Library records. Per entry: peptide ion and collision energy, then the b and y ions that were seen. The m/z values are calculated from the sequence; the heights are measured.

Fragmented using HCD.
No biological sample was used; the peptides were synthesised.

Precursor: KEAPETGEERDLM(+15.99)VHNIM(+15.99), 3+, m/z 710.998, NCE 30
166.053 83 y1
258.145 31 b2
279.137 58 y2
329.182 83 b3
393.180 39 y3
530.239 44 y4
555.277 6 b5
621.784 11 b11 2+
629.308 11 y5
645.302 17 y10 2+
656.325 42 b6
678.326 11 b12 2+
709.824 8 y11 2+
713.346 3 b7
738.334 8 y12 2+
751.843 19 b13 2+
776.343 6 y6
788.858 19 y13 2+
801.377 25 b14 2+
842.389 17 b8
853.380 8 y14 2+
869.907 100 b15 2+
889.427 6 y7
901.906 81 y15 2+
926.928 28 b16 2+
937.425 72 y16 2+
971.432 6 b9
983.470 8 b17 2+
1001.946 42 y17 2+

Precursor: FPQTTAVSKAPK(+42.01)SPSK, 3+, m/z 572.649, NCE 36
147.113 7 y1
234.145 5 y2
245.128 7 b2
331.198 20 y3
343.198 29 y6 2+
378.716 5 y7 2+
418.230 22 y4
486.280 3 y9 2+
535.814 3 y10 2+
571.332 5 y11 2+
588.335 10 y5
621.856 6 y12 2+
646.320 5 b6
672.380 19 y13 2+
685.388 100 y6
736.409 8 y14 2+
745.388 3 b7
756.425 44 y7
784.936 5 y15 2+
832.420 1 b8
884.520 11 y8
971.552 26 y9
1070.620 7 y10
1141.658 5 y11
1242.705 3 y12
1343.753 1 y13

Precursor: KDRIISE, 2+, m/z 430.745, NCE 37
148.060 63 y1
235.092 88 y2
313.703 13 b5 2+
400.230 19 b3
513.314 25 b4
617.362 21 y5
626.398 32 b5
732.389 100 y6